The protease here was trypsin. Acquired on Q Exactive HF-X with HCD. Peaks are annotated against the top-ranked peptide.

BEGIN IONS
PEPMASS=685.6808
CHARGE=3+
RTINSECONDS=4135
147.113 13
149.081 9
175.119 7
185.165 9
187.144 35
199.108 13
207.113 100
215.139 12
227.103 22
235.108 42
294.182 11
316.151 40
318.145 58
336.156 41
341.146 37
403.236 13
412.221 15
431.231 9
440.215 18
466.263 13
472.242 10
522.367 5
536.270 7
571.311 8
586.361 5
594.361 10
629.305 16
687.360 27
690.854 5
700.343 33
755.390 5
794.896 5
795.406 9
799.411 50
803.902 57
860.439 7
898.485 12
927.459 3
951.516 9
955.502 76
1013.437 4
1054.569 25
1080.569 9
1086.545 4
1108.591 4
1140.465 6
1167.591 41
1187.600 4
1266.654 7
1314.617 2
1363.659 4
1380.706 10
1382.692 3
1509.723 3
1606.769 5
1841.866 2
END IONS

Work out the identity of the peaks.
147.113 y1 +K | 294.182 y2 +F | 466.263 y4 +AT | 594.361 y5 +K | 951.516 y8 +DEI | 1167.591 y10 +SE | 1266.654 y11 +V | 1380.706 y12 +N | 690.854 y12++ | 803.902 y14++ +PE | 860.439 y15++ +L | 235.108 b2 +SF | 336.156 b3 +T | 794.896 y14-H2O++ | 318.145 b3-H2O | 431.231 b4-H2O | 207.113 a2 | 187.144 internal TL-CO | 199.108 internal PE-CO | 215.139 internal TL | 227.103 internal PE | 316.151 internal VSE | 341.146 internal PEN | 440.215 internal PENV

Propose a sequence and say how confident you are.
* SFTLPENVSEDEIKATFK (confidence 0.99)

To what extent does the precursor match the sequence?
The expected m/z is 685.6809, making the error -0.1 ppm.

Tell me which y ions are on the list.
y1, y2, y4, y5, y8, y10, y11, y12, y14 and y15.